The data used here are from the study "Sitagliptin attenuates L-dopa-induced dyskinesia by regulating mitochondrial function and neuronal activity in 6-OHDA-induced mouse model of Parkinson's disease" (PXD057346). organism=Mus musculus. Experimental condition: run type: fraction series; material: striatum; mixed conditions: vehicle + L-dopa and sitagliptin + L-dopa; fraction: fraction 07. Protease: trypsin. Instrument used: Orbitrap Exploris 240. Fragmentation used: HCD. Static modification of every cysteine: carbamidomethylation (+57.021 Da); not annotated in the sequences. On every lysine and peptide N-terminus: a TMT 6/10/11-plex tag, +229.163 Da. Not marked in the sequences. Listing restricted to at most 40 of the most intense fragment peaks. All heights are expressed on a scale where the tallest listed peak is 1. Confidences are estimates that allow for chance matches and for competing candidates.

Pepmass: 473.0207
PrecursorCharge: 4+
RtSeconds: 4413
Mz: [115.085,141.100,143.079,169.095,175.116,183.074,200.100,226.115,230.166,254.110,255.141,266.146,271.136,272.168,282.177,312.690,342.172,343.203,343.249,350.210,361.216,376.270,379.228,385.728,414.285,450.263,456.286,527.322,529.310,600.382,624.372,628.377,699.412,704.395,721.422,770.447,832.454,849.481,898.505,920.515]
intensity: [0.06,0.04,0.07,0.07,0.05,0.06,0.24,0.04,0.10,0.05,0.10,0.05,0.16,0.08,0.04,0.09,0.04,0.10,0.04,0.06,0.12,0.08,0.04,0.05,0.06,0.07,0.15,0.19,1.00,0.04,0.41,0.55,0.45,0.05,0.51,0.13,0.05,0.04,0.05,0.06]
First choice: LADVAAQAAQPPALAPR 99%
PTMs: only the fixed ones | Molecular formula: C81[13C]4H142N23[15N]O24 | Backbone bonds with an ion: 16 of 16 | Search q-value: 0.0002
Interpreted peaks:
mz,ion
175.116,y1 +R
272.168,y2 +P
343.203,y3 +A
456.286,y4 +L
527.322,y5 +A
624.372,y6 +P
312.690,y6²⁺
721.422,y7 +P
361.216,y7²⁺
849.481,y8 +Q
920.515,y9 +A
343.249,b1 +L
414.285,b2 +A
529.310,b3 +D
628.377,b4 +V
699.412,b5 +A
770.447,b6 +A
898.505,b7 +Q
255.141,y2-NH3
704.395,y7-NH3
832.454,y8-NH3
600.382,a4
115.085,int(AA-CO)
141.100,int(PA-CO)
143.079,int(AA)
169.095,int(PA)
200.100,int(AQ)
226.115,int(QP)
266.146,int(PPA)
271.136,int(AAQ)
282.177,int(PAL)
342.172,int(AAQA)
379.228,int(PPAL)
450.263,int(PPALA)
230.166,tag ion